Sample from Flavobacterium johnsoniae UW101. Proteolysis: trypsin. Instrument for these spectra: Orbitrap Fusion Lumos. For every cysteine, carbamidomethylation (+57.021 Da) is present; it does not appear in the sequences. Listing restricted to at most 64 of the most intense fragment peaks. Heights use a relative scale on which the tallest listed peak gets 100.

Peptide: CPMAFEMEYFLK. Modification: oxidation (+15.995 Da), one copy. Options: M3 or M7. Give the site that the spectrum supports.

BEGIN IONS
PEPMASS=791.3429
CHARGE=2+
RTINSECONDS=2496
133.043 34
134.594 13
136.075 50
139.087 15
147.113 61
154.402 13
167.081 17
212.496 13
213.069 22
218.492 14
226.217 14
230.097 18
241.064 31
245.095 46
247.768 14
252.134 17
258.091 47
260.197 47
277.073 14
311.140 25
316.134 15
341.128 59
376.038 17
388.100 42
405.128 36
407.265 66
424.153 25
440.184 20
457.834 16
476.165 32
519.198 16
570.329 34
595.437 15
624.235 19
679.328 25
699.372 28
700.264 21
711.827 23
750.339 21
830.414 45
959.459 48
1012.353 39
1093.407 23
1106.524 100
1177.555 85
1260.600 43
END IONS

The peptide is CPM[+15.9949]AFEMEYFLK, with the modification on M3. y7 at 959.459, y8 at 1106.524 and y9 at 1177.555 will fit M3 but will not fit M7.

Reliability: firm, 99%
Annotation: 147.11 (y1) | 260.20 (y2) | 407.27 (y3) | 570.33 (y4) | 699.37 (y5) | 830.41 (y6) | 959.46 (y7) | 1106.52 (y8) | 1177.56 (y9) | 258.09 (b2) | 405.13 (b3) | 476.17 (b4) | 1012.35 (b8) | 1260.60 (y10-CH4SO) | 341.13 (b3-CH4SO) | 133.04 (a1) | 230.10 (a2) | 245.10 (int(PM[+15.9949])) | 311.14 (int(YF)) | 316.13 (int(PM[+15.9949]A)) | 424.15 (int(MEY)) | 440.18 (int(EYF)) | 136.08 (immonium Y)